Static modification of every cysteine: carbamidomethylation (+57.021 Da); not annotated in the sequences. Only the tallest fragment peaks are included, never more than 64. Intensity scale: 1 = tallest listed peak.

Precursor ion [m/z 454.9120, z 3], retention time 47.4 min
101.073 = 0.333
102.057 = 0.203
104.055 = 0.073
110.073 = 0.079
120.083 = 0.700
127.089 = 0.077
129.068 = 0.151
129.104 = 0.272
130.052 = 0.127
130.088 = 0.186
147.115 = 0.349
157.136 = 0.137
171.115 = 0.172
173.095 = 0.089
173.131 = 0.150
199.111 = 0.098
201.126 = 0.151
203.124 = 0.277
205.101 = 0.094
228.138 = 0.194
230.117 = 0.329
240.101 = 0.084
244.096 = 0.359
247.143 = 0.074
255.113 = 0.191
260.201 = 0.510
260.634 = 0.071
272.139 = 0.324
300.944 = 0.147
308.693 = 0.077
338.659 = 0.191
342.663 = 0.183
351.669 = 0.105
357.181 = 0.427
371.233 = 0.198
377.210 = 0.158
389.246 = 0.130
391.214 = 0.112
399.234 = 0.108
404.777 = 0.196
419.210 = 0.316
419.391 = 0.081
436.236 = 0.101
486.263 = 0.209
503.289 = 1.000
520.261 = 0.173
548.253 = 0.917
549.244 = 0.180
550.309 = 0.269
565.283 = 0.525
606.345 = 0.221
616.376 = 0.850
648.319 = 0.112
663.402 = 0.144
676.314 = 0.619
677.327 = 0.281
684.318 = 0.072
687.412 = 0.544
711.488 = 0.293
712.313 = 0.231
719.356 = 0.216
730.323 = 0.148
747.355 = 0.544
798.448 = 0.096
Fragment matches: y1 147.115 | y2 260.201 | y3 389.246 | y4 503.289 | y5 616.376 | y5++ 308.693 | y6 687.412 | b2 272.139 | b3 419.210 | b4 548.253 | b5 676.314 | b5++ 338.659 | b6 747.355 | y1-H2O 129.104 | y1-NH3 130.088 | y3-H2O 371.233 | y4-NH3 486.263 | y7-NH3 798.448 | y7-H2O++ 399.234 | b2-NH3 255.113 | b6-NH3 730.323 | a3 391.214 | a4 520.261 | a5 648.319 | a6 719.356 | LN internal 228.138 | NE internal 244.096 | LNE internal 357.181 | imm(Q) 101.073 | imm(E) 102.057 | imm(F) 120.083
Possible sequences:
* DRFEQALNELK - 0.99
Mods: none
Elemental formula: C59H95N17O20
Mass error: +14.8 ppm
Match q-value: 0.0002
Observed mass: 1361.714 Da
Order taken from the database: D1-R2

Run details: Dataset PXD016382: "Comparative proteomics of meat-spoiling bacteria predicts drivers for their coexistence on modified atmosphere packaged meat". Cells lysed in 8 M urea by bead beating, reduced (DTT), alkylated (chloroacetamide), trypsin digested, desalted; nanoLC C18 50 min gradient on Q Exactive HF-X, DDA, HCD, positive mode, label-free quantification. Experimental condition: material: bacterial cells; medium: meat simulation medium; time: exponential growth phase. Enzymatic digestion was performed using trypsin. For these measurements the instrument was Q Exactive HF-X and fragmentation was done by HCD.